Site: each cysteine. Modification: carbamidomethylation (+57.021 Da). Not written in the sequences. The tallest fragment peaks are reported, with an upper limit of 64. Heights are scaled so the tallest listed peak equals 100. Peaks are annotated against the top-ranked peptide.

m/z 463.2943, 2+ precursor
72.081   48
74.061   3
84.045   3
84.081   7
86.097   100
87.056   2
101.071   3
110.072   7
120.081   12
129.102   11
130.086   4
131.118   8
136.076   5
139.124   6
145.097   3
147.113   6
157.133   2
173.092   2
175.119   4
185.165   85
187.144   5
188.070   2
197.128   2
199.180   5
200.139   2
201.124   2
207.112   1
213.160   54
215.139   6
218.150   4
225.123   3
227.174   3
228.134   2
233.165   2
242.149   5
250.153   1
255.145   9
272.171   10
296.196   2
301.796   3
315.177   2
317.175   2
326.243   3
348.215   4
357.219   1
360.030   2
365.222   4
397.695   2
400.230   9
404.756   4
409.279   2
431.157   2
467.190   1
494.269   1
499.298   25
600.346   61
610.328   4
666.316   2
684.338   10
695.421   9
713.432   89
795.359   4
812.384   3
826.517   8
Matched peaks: 86.097 immonium L/I | 713.432 y6 | 185.165 a2 | 600.346 y5 | 213.160 b2 | 72.081 immonium V | 499.298 y4 | 272.171 y2 | 400.230 y3 | 695.421 y6-H2O | 255.145 y2-NH3 | 826.517 y7 | 215.139 int LT | 199.180 int LL-CO | 187.144 int LT-CO | 175.119 y1 | 348.215 y6-H2O++ | 404.756 y7-H2O++ | 227.174 int LL | 74.061 immonium T | 84.045 immonium Q-NH3 | 101.071 immonium Q | 326.243 b3 | 200.139 int VQ-CO | 228.134 int VQ | 197.128 int LT-H2O | 201.124 int TV | 409.279 b4-H2O | 357.219 y6++ | 250.153 y4++
Top hit: VLLTVQPR
Certainty: 0.99
PTMs: none
Calculated mass: 924.5757 Da
Precursor mass error: -1.7 ppm
Explained intensity: 80%
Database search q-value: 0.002
From protein: Nudix hydrolase domain-containing protein (SMACR_01239, A0A8S8ZHK3)
Peptide ends: one end was not made by the enzyme

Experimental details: Derived from Sordaria macrospora. Sample details: strain: R19027 (wild type); genotype: wild type; genome: PRJNA391581; material: mycelium; time: 7 days; medium: BMM liquid medium; method: trypsin digestion, pH 8. Protein digestion was performed with trypsin.